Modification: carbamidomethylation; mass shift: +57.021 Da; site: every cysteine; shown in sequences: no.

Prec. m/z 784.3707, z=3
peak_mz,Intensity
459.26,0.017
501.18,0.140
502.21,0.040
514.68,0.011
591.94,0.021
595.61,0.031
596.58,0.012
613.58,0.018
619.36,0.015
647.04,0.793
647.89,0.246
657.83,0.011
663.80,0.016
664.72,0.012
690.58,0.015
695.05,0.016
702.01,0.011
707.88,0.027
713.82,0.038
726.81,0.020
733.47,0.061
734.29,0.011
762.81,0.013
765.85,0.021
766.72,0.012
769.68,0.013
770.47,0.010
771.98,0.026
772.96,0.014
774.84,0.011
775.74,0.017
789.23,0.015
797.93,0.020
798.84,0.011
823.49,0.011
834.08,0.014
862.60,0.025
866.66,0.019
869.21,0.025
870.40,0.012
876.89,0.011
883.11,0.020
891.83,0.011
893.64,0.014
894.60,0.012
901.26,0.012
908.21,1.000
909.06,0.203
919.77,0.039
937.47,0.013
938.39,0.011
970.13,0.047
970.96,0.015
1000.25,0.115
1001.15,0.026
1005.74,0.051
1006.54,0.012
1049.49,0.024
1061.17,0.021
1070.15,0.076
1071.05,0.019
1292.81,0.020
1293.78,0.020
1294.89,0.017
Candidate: VLEATNEEPWGPHGSAMGEIAR 0.90
PTMs: none
Cleavages seen: 7 of 21
Protein match: ENTH domain-containing protein (CHLRE_16g664450v5, A0A2K3CTU0)
Precursor neutral mass: 2350.090 Da
Stretches of unproven order: V1-L2, P9-W10, G11-R22
Annotated peaks: 591.94 (y12++), 733.47 (y14++), 862.60 (y16++), 919.77 (y17++), 970.13 (y18++), 647.04 (y18+++), 1005.74 (y19++), 1070.15 (y20++), 713.82 (y20+++), 1061.17 (y20-H2O++)

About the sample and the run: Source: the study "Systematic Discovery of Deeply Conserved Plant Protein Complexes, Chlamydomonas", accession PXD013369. Source organism: Chlamydomonas reinhardtii. Experimental condition: run type: fraction series; strain: UTEX 2337 (cell wall-less); material: whole cells; extract: nuclear extract (CelLytic PN kit); method: size exclusion fractionation (BioSep-SEC-s4000), Orbitrap Fusion; fraction: 34. The digest was prepared with trypsin. Low-resolution MS/MS; allow 0.5 m/z on fragment masses.